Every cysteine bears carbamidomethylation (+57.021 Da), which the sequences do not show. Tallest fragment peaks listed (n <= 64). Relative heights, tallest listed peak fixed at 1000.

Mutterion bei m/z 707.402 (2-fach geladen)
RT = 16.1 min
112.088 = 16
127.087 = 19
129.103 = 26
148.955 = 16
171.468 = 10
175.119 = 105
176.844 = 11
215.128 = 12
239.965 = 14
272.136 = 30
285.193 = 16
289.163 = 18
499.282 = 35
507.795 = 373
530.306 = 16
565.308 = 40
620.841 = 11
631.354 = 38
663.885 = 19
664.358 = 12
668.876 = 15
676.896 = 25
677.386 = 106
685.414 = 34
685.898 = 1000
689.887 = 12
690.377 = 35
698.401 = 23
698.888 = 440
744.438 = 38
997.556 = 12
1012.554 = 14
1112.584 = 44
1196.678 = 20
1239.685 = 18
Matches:
1) IK(+43.01)DNRITQINR (45%)
2) (+43.01)-IKDNRITQINR (45%)
Positional isomers that this scan does not fully resolve.
From protein: DUF3386 family protein (NITINOP_3026, A0A0S4KXS5); Residues: 125-135; Precursor neutral mass: 1412.789 Da
Fragment assignments (best match):
112.088 = 16 immonium R-NH3
127.087 = 19 ?
129.103 = 26 ?
148.955 = 16 ?
171.468 = 10 ?
175.119 = 105 y1
176.844 = 11 ?
215.128 = 12 ?
239.965 = 14 ?
272.136 = 30 y2-NH3
285.193 = 16 b2
289.163 = 18 y2
499.282 = 35 y8-NH3++
507.795 = 373 y8++
530.306 = 16 y4
565.308 = 40 y9++
620.841 = 11 ?
631.354 = 38 y5
663.885 = 19 ?
664.358 = 12 ?
668.876 = 15 ?
676.896 = 25 ?
677.386 = 106 ?
685.414 = 34 ?
685.898 = 1000 ?
689.887 = 12 ?
690.377 = 35 ?
698.401 = 23 prec-H2O++
698.888 = 440 prec-NH3++
744.438 = 38 y6
997.556 = 12 y8-NH3
1012.554 = 14 b8
1112.584 = 44 y9-NH3
1196.678 = 20 ?
1239.685 = 18 b10

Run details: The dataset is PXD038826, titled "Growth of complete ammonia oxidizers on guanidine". Taxon: Candidatus Nitrospira inopinata. Enzyme used for proteolysis: trypsin. Instrument: Q Exactive HF (fragmentation by HCD).